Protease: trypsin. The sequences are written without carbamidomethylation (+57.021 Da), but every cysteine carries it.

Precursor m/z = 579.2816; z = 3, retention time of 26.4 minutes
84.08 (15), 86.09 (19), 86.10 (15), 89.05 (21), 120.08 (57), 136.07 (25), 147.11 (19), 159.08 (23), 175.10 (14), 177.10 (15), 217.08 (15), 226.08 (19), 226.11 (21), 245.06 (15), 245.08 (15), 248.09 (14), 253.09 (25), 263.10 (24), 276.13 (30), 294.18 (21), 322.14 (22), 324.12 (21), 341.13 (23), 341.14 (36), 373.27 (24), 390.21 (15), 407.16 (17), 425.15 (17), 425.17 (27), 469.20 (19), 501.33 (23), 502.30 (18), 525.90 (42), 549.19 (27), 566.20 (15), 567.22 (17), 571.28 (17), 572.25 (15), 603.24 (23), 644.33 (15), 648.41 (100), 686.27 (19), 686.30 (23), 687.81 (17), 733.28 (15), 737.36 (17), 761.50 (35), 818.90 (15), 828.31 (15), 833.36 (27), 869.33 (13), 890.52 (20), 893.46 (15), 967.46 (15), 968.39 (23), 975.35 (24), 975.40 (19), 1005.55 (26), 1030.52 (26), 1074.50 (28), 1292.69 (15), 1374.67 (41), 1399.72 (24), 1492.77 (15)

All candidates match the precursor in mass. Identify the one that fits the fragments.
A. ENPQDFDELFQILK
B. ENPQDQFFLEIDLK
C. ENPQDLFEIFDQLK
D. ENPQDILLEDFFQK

A
How many b and y ions does each candidate match? 10 for A, 3 for B, 3 for C and 3 for D.

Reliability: confident
Labelled peaks: 373.27 = y3 +ILK; 501.33 = y4 +Q; 648.41 = y5 +F; 761.50 = y6 +L; 890.52 = y7 +E; 1005.55 = y8 +D; 1492.77 = y12; 341.14 = b3 +ENP; 469.20 = b4 +Q; 975.35 = b8; 324.12 = b3-NH3; 828.31 = b7-H2O; 502.30 = int LFQI; 86.10 = imm. L/I